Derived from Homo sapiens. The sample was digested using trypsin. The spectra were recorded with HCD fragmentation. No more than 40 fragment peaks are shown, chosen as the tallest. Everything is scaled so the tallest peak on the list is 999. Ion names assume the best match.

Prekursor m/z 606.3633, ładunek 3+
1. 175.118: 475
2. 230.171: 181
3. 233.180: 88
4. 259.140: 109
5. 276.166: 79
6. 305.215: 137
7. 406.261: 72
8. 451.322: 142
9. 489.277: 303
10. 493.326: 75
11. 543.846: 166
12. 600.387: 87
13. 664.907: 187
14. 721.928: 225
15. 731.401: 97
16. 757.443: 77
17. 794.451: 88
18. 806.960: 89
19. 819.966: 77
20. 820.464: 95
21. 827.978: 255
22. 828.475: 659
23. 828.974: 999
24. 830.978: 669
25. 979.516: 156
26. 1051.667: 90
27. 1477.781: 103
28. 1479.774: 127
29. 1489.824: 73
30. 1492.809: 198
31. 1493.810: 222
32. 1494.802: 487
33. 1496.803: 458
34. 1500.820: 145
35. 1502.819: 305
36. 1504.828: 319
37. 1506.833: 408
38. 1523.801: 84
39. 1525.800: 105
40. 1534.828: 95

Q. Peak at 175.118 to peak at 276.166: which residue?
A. Peak-to-peak difference 101.048; matches threonine (T), residue mass 101.048.

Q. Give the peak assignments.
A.
y1 +R: 175.12
y2 +T: 276.17
y4 +NV: 489.28
y6 +IE: 731.40
y8 +FT: 979.52
b1 +(+304.21)-T: 406.26
b3++ +K(+304.21)F: 493.33
b4++ +T: 543.85
b5++ +I: 600.39
b6++ +E: 664.91
b7++ +N: 721.93
y2-NH3: 259.14
intact tag: 305.22

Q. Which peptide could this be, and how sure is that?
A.
- (+304.21)-TK(+304.21)FTIENVTR - high, 99%

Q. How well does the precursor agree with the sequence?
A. Error -1.3 ppm vs. calculated m/z 606.3641.